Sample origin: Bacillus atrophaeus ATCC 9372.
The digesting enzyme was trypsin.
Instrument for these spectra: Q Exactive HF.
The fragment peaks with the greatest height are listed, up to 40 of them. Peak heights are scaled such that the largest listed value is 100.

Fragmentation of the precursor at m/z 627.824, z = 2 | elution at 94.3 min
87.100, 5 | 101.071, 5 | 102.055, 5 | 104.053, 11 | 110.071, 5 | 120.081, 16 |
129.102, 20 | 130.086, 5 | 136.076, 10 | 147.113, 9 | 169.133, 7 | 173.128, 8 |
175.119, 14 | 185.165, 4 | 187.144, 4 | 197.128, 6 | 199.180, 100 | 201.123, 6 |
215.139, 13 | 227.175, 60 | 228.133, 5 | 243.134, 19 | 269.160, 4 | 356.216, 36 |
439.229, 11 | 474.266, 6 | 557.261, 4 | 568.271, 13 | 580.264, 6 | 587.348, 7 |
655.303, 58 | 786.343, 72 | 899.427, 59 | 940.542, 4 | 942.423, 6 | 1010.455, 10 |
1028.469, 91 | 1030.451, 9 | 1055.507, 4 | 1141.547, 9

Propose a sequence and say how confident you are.
LLELMSETYR, high, 99%

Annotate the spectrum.
102.055 imm E | 104.053 imm M | 136.076 imm Y | 175.119 y1 | 199.180 a2 | 215.139 LE-CO internal | 227.175 b2 | 243.134 LE internal | 356.216 b3 | 439.229 y3 | 568.271 y4 | 655.303 y5 | 786.343 y6 | 899.427 y7 | 1010.455 y8-H2O | 1028.469 y8 | 1141.547 y9